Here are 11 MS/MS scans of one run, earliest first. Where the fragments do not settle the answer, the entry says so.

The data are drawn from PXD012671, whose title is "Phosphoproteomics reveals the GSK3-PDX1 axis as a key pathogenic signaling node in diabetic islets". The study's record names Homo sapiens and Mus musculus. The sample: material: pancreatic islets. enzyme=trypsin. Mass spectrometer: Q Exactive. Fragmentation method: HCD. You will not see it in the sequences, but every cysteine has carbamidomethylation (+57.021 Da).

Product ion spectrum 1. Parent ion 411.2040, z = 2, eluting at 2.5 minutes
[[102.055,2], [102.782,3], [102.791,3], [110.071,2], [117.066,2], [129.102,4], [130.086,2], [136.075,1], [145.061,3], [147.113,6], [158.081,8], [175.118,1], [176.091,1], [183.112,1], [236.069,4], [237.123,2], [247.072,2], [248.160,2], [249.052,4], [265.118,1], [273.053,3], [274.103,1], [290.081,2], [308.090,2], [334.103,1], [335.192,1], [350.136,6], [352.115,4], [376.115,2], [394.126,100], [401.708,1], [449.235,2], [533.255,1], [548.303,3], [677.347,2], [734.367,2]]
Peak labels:
147.113 → y1+
248.160 → y2+
335.192 → y3+
449.235 → y4+
548.303 → y5+
677.347 → y6+
734.367 → y7+
145.061 → b2+
274.103 → b3+
129.102 → y1-H2O+
130.086 → y1-NH3+
117.066 → a2+
102.055 → Imm-E
Candidate: SGEVNSTK (90%)
Modifications: none; Formula: C32H56N10O15; Calculated monoisotopic mass: 820.3927 Da

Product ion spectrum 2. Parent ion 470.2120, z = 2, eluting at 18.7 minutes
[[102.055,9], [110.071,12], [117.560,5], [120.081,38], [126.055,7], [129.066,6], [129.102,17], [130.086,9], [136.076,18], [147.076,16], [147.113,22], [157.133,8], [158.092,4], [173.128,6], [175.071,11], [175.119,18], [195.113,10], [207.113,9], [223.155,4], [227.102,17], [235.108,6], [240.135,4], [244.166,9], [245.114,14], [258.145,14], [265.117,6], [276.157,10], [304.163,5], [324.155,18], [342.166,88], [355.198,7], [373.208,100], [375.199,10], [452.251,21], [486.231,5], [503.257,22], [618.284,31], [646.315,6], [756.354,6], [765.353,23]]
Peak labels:
175.119 → y1+
304.163 → y2+
375.199 → y3+
503.257 → y4+
618.284 → y5+
765.353 → y6+
175.071 → b2+
158.092 → y1-NH3+
486.231 → y4-NH3+
147.076 → a2+
102.055 → Imm-E
120.081 → Imm-F
Candidate: SSFDQAER (99%)
Modifications: none; Formula: C38H58N12O16; Calculated monoisotopic mass: 938.4094 Da

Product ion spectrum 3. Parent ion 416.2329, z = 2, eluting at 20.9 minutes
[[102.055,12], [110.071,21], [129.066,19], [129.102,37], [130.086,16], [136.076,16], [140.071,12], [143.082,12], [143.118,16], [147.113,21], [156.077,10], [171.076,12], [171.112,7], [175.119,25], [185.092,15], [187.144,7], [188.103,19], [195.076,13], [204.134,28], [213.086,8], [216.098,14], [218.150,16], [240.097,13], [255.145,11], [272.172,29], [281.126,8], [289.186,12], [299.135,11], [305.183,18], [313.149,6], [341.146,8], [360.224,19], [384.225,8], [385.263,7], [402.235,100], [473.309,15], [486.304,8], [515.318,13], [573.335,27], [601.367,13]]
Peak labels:
147.113 → y1+
218.150 → y2+
289.186 → y3+
360.224 → y4+
473.309 → y5+
601.367 → y7+
129.102 → y1-H2O+
130.086 → y1-NH3+
213.086 → b2-H2O+
341.146 → b4-H2O+
102.055 → a1+
Candidate: ETGALAAAK (99%)
Modifications: none; Formula: C35H62N10O13; Calculated monoisotopic mass: 830.4498 Da

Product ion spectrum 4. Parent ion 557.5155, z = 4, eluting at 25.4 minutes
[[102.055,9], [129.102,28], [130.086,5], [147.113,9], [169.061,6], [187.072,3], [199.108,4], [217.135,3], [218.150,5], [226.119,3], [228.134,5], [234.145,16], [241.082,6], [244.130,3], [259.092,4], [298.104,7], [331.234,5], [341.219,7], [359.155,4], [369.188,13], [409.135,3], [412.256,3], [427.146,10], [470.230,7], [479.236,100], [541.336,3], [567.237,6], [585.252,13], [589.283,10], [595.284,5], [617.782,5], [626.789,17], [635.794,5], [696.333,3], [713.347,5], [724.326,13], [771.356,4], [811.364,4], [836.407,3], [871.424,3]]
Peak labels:
147.113 → y1+
234.145 → y2+
589.283 → y5+
479.236 → y8++
771.356 → y13++
187.072 → b2+
635.794 → b11++
129.102 → y1-H2O+
130.086 → y1-NH3+
470.230 → y8-H2O++
169.061 → b2-H2O+
298.104 → b3-H2O+
427.146 → b4-H2O+
626.789 → b11-H2O++
811.364 → b14-NH3++
102.055 → a1+
241.082 → EE-H2O internal
244.130 → DK internal
259.092 → EE internal
359.155 → DKD internal
369.188 → DPR internal
585.252 → PEDKD internal
595.284 → PRDPE internal
724.326 → PRDPEE internal
Candidate: EGEELKPEDKDPRDPEESK (90%)
Modifications: none; Formula: C92H147N25O39; Calculated monoisotopic mass: 2226.0288 Da

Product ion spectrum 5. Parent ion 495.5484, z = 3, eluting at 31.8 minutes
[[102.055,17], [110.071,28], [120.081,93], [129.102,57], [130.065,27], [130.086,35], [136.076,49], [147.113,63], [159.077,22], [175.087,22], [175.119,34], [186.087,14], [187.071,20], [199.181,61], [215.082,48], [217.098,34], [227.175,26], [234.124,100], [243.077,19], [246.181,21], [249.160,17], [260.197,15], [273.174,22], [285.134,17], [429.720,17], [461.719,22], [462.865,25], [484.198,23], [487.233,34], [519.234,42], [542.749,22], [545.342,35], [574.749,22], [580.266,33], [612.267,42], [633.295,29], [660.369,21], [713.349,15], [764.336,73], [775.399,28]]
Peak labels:
147.113 → y1+
260.197 → y2+
545.342 → y4+
273.174 → y4++
660.369 → y5+
775.399 → y6+
461.719 → y7++
519.234 → y8++
612.267 → y10++
129.102 → y1-H2O+
130.086 → y1-NH3+
429.720 → y7-CH4SO++
487.233 → y8-CH4SO++
574.749 → y9-H2O++
580.266 → y10-CH4SO++
234.124 → a2+
159.077 → GE-CO internal
187.071 → GE internal
102.055 → Imm-E
120.081 → Imm-F
Candidate: NFGEDM[+15.9949]DDERLK (99%)
Modifications: oxidation on M6; Formula: C60H93N17O25S; Calculated monoisotopic mass: 1483.6249 Da

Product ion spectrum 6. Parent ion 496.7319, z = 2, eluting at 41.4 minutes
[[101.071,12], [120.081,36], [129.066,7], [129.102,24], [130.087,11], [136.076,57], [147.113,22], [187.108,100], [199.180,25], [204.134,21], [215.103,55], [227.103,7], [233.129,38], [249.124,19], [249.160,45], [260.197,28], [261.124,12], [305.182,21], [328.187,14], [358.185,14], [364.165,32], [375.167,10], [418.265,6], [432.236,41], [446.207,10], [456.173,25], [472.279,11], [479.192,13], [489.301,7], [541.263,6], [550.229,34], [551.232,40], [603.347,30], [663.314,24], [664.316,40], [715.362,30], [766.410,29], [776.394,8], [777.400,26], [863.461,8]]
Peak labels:
147.113 → y1+
260.197 → y2+
472.279 → y4+
129.102 → y1-H2O+
130.087 → y1-NH3+
249.124 → a2+
120.081 → Imm-F
Candidate: FEDEPDLK (90%)
Modifications: none; Formula: C44H65N9O17; Calculated monoisotopic mass: 991.4498 Da
Another precursor seems to contribute: DVIIADCGK, 2+, precursor 495.75. Ions: y2+ 204.134, b2+ 215.103, b3+ 328.187, y3+ 364.165, y4+ 479.192, y5+ 550.229, y6+ 663.314, y7+ 776.394

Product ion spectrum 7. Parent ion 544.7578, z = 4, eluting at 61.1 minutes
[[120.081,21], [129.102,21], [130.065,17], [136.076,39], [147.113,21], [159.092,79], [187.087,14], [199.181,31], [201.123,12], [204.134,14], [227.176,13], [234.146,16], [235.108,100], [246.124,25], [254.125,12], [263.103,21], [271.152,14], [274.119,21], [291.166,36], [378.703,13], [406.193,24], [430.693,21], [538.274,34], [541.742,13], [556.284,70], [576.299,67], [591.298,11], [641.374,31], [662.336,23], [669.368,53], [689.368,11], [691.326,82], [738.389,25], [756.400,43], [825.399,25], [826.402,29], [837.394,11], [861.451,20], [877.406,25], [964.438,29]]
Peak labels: no assignments
Candidate: none found
A peptide near this m/z would explain some peaks: NRPTSISWDGLDSGK, 3+, precursor 544.94. Ions: y1+ 147.113, y2+ 204.134, b2+ 271.152, y3+ 291.166, y4+ 406.193, b5+ 556.284, y6+ 576.299, b6+ 669.368, y7+ 691.326, b7+ 756.400, y8+ 877.406, y9+ 964.438

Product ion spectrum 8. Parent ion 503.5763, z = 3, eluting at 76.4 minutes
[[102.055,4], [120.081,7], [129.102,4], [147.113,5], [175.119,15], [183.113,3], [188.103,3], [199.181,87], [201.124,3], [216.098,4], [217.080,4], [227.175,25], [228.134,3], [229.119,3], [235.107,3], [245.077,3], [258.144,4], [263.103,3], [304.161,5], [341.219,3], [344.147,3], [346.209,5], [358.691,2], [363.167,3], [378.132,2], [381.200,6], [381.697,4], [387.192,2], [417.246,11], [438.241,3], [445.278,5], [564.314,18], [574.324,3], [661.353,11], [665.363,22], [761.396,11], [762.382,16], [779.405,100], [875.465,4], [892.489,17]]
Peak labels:
147.113 → y1+
346.209 → y3+
445.278 → y4+
574.324 → y5+
661.353 → y6+
229.119 → b2+
344.147 → b3+
129.102 → y1-H2O+
258.144 → y2-NH3+
201.124 → a2+
102.055 → Imm-E
120.081 → Imm-F
Candidate: LDDFDELSEVAQK (90%)
Modifications: none; Formula: C65H101N15O26; Calculated monoisotopic mass: 1507.7042 Da
Another precursor seems to contribute: LLNTFLER, 2+, precursor 503.29. Ions: y1+ 175.119, b2+ 227.175, y2+ 304.161, b3+ 341.219, y3+ 417.246, y4+ 564.314, y5+ 665.363, y6+ 779.405, y7+ 892.489

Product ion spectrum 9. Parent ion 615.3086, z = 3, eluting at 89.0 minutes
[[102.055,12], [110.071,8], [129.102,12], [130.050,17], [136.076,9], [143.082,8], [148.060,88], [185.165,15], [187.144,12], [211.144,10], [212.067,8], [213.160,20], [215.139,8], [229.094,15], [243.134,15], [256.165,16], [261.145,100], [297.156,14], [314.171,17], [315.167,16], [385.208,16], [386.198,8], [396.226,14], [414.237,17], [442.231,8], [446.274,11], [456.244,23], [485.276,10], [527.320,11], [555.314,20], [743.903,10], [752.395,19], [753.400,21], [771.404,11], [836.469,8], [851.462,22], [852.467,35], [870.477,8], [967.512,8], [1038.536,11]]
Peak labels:
446.274 → y4+
836.469 → y7+
967.512 → y8+
1038.536 → y9+
743.903 → y13++
229.094 → b2+
212.067 → b2-NH3+
102.055 → Imm-E
110.071 → Imm-H
136.076 → Imm-Y
Candidate: NNEPLTHAMYNLASLR (90%)
Modifications: none; Formula: C79H126N24O25S; Calculated monoisotopic mass: 1842.9047 Da

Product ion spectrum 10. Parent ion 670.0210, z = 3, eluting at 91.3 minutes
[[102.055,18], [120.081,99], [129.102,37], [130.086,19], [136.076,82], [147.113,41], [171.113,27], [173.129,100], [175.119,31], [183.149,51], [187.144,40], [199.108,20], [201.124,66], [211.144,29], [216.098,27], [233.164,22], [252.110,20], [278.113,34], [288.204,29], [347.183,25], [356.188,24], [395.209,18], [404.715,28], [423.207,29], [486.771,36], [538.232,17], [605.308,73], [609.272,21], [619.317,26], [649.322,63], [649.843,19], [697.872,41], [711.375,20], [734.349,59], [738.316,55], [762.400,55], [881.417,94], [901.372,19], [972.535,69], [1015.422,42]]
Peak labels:
147.113 → y1+
649.322 → y6+
762.400 → y7+
972.535 → y9+
486.771 → y9++
697.872 → y13++
201.124 → b2+
711.375 → b7+
129.102 → y1-H2O+
130.086 → y1-NH3+
173.129 → a2+
423.207 → PPPM internal
102.055 → Imm-E
Candidate: SLSQPTPPPMPILSQSEAK (90%)
Modifications: none; Formula: C88H146N22O29S; Calculated monoisotopic mass: 2007.0347 Da

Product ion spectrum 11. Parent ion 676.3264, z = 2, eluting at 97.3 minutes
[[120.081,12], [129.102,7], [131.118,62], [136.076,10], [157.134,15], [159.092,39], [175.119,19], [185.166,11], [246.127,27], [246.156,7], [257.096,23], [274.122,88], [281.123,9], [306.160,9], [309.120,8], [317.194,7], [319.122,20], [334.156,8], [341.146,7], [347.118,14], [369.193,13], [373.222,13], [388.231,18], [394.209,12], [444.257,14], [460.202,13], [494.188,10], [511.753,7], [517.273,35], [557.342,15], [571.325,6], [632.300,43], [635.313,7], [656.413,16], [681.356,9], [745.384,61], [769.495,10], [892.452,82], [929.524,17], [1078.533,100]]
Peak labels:
175.119 → y1+
246.156 → y2+
317.194 → y3+
388.231 → y4+
517.273 → y5+
632.300 → y6+
745.384 → y7+
892.452 → y8+
1078.533 → y9+
274.122 → b2+
460.202 → b3+
246.127 → a2+
306.160 → WF-CO internal
319.122 → CW-CO internal
334.156 → WF internal
347.118 → CW internal
494.188 → CWF internal
120.081 → Imm-F
159.092 → Imm-W
Candidate: LCWFLDEAAAR (99%)
Modifications: only the fixed ones; Formula: C61H90N16O17S; Calculated monoisotopic mass: 1350.6391 Da